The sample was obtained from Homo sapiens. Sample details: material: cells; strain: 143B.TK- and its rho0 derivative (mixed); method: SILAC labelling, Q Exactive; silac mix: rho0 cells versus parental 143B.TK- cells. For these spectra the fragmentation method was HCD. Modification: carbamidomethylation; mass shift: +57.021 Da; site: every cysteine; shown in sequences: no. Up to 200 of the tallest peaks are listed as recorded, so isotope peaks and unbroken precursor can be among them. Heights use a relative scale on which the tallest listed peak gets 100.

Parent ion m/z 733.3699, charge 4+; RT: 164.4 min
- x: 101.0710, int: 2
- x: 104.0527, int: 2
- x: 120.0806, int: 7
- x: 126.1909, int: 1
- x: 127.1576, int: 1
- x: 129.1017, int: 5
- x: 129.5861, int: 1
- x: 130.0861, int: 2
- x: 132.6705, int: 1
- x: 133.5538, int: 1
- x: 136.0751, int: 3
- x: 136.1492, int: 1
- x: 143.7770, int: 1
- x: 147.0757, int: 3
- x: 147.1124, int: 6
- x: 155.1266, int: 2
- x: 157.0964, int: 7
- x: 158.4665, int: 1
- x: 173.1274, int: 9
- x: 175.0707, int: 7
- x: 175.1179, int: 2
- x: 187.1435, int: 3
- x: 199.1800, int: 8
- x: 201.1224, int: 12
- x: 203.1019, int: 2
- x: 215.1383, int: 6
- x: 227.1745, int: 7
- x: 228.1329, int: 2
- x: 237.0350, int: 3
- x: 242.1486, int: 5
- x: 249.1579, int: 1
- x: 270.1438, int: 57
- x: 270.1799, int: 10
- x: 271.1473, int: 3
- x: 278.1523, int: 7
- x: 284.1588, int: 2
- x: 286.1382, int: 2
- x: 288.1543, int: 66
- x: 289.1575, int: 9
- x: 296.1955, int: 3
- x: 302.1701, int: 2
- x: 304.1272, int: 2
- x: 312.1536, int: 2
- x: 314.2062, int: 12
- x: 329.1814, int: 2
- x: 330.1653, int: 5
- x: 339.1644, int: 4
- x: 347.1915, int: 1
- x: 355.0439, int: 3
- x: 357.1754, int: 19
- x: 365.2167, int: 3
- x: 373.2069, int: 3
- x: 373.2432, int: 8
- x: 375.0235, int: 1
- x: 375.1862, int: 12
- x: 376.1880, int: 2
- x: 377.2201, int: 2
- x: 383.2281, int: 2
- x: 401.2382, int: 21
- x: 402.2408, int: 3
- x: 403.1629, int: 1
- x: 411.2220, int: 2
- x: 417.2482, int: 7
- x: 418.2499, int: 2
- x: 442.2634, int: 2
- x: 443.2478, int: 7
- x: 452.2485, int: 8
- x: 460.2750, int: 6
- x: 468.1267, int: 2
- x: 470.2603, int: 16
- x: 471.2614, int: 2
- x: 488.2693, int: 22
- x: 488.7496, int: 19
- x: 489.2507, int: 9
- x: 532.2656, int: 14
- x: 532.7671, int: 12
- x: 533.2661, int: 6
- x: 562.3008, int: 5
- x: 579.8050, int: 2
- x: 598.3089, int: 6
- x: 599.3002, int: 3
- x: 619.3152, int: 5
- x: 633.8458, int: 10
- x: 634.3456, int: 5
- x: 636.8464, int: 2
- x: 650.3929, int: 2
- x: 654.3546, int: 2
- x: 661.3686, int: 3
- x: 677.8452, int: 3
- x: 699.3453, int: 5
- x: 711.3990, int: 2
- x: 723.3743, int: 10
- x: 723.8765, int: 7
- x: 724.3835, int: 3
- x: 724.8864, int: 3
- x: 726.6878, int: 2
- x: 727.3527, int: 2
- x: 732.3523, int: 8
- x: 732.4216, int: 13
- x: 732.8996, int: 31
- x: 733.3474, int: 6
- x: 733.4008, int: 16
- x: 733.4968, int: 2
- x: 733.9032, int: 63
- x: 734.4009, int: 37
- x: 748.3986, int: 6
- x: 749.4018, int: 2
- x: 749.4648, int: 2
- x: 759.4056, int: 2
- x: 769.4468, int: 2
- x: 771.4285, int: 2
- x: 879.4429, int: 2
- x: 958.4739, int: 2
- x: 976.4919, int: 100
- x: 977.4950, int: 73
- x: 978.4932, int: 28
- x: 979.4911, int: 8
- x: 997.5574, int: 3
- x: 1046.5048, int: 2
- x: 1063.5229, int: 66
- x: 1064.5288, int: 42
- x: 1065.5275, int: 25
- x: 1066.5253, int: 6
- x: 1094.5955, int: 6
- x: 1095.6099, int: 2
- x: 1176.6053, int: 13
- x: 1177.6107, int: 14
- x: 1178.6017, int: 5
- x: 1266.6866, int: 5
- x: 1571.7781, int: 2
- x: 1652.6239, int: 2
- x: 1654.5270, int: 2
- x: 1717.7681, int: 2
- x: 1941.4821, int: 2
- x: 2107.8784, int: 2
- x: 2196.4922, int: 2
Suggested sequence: SATTSLN(+0.98)SKVVSQYSSLLSPMSVNAVMK
Certainty: 0.45
Other contenders: SATTSLNSKVVSQ(+0.98)YSSLLSPMSVNAVMK - 0.35; SATTSLNSKVVSQYSSLLSPMSVNAVMK via the M+1 peak - 0.10
Taxon: Homo sapiens
Fragment assignments for the first candidate: imm. Q (101.0710), imm. M (104.0527), y1-H2O (129.1017), y1-NH3 (130.0861), imm. Y (136.0751), y1 (147.1124), internal SSL-H2O (270.1438), internal SSL-H2O iso1 (271.1473), y2 (278.1523), internal TSL-H2O (284.1588), internal SSL (288.1543), internal SSL iso1 (289.1575), internal SLL-H2O (296.1955), internal TSL (302.1701), internal SLL (314.2062), y3 (377.2201), internal SSLL (401.2382), internal SSLL iso1 (402.2408), internal SPMS (403.1629), y9++ (488.7496), y9++ iso1 (489.2507), y10++ (532.2656), y10++ iso1 (532.7671), y10++ iso2 (533.2661), y5 (562.3008), b12-H2O++ (579.8050), y6 (661.3686), y7 (748.3986), y7 iso1 (749.4018), y8 (879.4429), y9-H2O (958.4739), y9 (976.4919), precursor+++ (977.4950), y10-NH3 (1046.5048), y10 (1063.5229), y10 iso1 (1064.5288), y10 iso2 (1065.5275), y10 iso3 (1066.5253), b12 (1176.6053), b12 iso1 (1177.6107)